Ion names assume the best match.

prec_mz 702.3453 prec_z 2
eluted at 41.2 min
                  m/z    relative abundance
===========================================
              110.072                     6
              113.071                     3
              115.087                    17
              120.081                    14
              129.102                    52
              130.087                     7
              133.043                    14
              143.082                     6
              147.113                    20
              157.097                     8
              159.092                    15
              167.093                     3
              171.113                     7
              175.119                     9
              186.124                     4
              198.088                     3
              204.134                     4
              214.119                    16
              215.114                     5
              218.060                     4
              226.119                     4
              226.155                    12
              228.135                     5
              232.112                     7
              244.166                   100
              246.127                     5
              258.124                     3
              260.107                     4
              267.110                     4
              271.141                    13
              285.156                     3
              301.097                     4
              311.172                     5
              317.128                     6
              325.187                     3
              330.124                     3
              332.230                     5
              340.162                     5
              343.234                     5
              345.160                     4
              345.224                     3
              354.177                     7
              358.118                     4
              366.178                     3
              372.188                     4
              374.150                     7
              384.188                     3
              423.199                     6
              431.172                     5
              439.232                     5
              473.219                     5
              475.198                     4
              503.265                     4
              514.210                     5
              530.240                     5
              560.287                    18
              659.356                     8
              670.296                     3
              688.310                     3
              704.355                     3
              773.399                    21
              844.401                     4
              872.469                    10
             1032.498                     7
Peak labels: 147.113 = y1 | 244.166 = y2 | 343.234 = y3 | 503.265 = y4 | 560.287 = y5 | 659.356 = y6 | 773.399 = y7 | 872.469 = y8 | 1032.498 = y9 | 157.097 = b1 | 214.119 = b2 | 271.141 = b3 | 372.188 = b4 | 844.401 = b8 | 130.087 = y1-NH3 | 226.155 = y2-H2O | 354.177 = b4-H2O | 514.210 = b5-H2O | 129.102 = a1 | 186.124 = a2 | 218.060 = int(GC(+57.02)) | 232.112 = int(C(+57.02)V-CO) | 260.107 = int(C(+57.02)V) | 317.128 = int(VGC(+57.02)) | 374.150 = int(C(+57.02)VN) | 431.172 = int(NVGC(+57.02)) | 473.219 = int(C(+57.02)VNV) | 475.198 = int(TC(+57.02)VN) | 133.043 = Imm-C(cam)
Assignment: (+43.01)-LGGTC(+57.02)VNVGC(+57.02)VPK
Confidence: very high
Elemental formula: C57H98N18O19S2 | Explained intensity: 68% | Species: Homo sapiens

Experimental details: The sample is from Homo sapiens. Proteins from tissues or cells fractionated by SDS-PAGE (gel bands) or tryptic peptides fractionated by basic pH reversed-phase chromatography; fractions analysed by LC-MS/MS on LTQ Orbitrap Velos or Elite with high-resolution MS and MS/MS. Conditions of this sample: clinical group: histologically normal; time: adult; material: CD4+ T cells; extract: basic reversed-phase peptide fractionation; method: basic reversed-phase fractionation, LTQ Orbitrap Velos; fraction: 06. Peptides were produced with trypsin as the protease. Fragmented using HCD.